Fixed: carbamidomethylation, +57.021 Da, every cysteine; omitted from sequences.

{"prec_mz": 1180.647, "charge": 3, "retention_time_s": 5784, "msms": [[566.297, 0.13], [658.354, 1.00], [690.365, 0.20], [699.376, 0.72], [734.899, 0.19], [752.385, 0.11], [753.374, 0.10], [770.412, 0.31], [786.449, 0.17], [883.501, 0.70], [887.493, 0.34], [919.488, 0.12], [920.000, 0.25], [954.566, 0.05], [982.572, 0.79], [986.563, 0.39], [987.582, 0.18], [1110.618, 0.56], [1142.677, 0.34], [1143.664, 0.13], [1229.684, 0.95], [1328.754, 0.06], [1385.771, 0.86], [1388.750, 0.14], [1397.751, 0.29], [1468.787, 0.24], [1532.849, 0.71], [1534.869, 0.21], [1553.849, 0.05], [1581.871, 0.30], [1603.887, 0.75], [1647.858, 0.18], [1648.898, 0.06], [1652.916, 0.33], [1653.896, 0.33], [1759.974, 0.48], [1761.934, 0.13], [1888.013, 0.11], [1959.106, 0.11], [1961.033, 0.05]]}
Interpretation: RITGVGDAIVQGTEALAQGVAFGVSGVVTKPVESAR, probability 99%
Backbone bonds with an ion: 21 of 35; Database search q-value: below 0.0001; Precursor neutral mass: 3538.919 Da
Marked peaks: 658.354 y6, 690.365 b14-18^2, 699.376 b7, 734.899 b15^2, 753.374 b8-17, 770.412 b8, 786.449 y7, 883.501 b9, 887.493 y8, 919.488 b19^2, 982.572 b10, 986.563 y9, 1110.618 b11, 1229.684 y12, 1328.754 y13, 1385.771 y14, 1397.751 b14, 1468.787 b15, 1532.849 y15, 1581.871 b16, 1603.887 y16, 1647.858 b34^2, 1652.916 b17, 1759.974 y18, 1888.013 y19

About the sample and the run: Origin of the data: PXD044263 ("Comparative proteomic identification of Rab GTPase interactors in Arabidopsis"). Sampled organism(s): Arabidopsis thaliana. Experimental condition: strain: Col-0; material: roots; treatment: naphthyl acetic acid; dose: 5 µM; time: 3 days after treatment (17 days growth); medium: 0.3x Murashige and Skoog, 1% sucrose, liquid; extract: anti-GFP co-immunoprecipitation of crosslinked microsomes. The digesting enzyme was trypsin. MS/MS acquired on Q Exactive.